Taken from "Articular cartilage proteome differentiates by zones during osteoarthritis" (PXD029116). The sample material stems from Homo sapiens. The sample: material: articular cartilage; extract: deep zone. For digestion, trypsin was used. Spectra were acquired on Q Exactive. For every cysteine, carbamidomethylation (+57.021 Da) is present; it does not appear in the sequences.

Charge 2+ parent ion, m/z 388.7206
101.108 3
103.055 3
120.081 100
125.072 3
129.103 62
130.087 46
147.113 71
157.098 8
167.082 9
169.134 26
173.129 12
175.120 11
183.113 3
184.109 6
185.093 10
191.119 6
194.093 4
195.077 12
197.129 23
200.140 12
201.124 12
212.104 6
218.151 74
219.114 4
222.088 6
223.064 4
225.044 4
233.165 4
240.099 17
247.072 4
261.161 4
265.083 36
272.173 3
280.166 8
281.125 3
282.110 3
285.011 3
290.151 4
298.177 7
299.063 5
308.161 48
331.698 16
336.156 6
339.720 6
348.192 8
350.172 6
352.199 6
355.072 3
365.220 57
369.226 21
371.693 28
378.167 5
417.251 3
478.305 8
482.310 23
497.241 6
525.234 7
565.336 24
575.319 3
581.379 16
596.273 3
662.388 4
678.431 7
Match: NPSIFAK
Conf.: confident
PTMs: none
Formula: C36H57N9O10
Precursor mass error: +4.9 ppm
Explained intensity: 62%
Bonds covered: 6 of 6
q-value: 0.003
Taxon: Homo sapiens
Neutral mass: 775.427 Da
Residues the ladder does not order: none
Labelled peaks:
y1+ +K 147.11
y2+ +A 218.15
y3+ +F 365.22
y4+ +I 478.31
y5+ +S 565.34
y6+ +P 662.39
y6++ 331.70
b2+ +NP 212.10
y1-H2O+ 129.10
y1-NH3+ 130.09
y2-H2O+ 200.14
y2-NH3+ 201.12
y3-NH3+ 348.19
b2-H2O+ 194.09
b2-NH3+ 195.08
b3-H2O+ 281.13
b3-NH3+ 282.11
a2+ 184.11
internal-PS-CO 157.10
internal-PS-H2O 167.08
internal-PS 185.09
internal-FA-CO 191.12
internal-FA 219.11
internal-IF-CO 233.17
internal-IF 261.16
internal-PSI-H2O 280.17
internal-PSI 298.18
imm(K) 101.11
imm(F) 120.08